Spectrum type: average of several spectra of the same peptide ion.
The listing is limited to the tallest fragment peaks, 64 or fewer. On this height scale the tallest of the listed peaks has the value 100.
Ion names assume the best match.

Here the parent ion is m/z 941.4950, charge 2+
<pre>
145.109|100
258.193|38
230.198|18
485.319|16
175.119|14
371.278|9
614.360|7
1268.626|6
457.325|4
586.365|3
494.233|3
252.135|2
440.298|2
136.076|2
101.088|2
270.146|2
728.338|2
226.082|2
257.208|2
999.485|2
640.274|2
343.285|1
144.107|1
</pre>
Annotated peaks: immonium Y 136.08, tag ion 145.11, y1 175.12, a1 230.20, int(PTA-H2O) 252.14, b1 258.19, int(PTA) 270.15, a2 343.29, b2 371.28, a3 457.33, b3 485.32, y4 494.23, a4 586.37, b4 614.36, y5-NH3 640.27, y6 728.34, y9 999.49, y12 1268.63
Putative peptide: (itraq4)-IINEPTAASLAYGFDR, 99%
Modified residues: an iTRAQ 4-plex tag on the N-terminus
Order taken from the database: P5-A7, A8-L10, A11-Y12, G13-D15

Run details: Taxonomy: Arabidopsis thaliana. The spectra were recorded with HCD fragmentation.